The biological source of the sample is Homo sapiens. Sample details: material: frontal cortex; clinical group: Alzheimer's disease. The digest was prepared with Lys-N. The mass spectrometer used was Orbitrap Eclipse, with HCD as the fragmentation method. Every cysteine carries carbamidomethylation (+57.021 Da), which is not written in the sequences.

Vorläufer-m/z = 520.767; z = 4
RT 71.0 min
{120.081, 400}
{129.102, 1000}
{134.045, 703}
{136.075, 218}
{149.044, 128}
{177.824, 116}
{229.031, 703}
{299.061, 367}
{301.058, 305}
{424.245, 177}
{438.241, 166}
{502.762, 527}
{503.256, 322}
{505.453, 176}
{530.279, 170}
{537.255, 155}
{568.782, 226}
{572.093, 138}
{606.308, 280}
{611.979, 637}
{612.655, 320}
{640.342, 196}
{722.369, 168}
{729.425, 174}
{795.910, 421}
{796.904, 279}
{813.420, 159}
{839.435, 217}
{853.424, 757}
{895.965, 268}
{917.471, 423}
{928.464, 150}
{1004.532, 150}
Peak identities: y1 +D (134.045), y6 (729.425), b8++ (438.241), b9 +E (1004.532), b9++ (502.762), b16++ (917.471), b16+++ (611.979), y8-NH3 (928.464), immonium F (120.081)
Best candidate: KDFASRGIEMSEVRLNLD, probability 0.90
PTMs: none | Formula: C88H146N26O30S | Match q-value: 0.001 | Source protein: Dihydrolipoyl dehydrogenase, mitochondrial (DLD, P09622) | Protein positions: 104-121 | Neutral mass: 2079.039 Da | Residues whose order the peaks leave open: K1-I8, M10-E12, V13-N16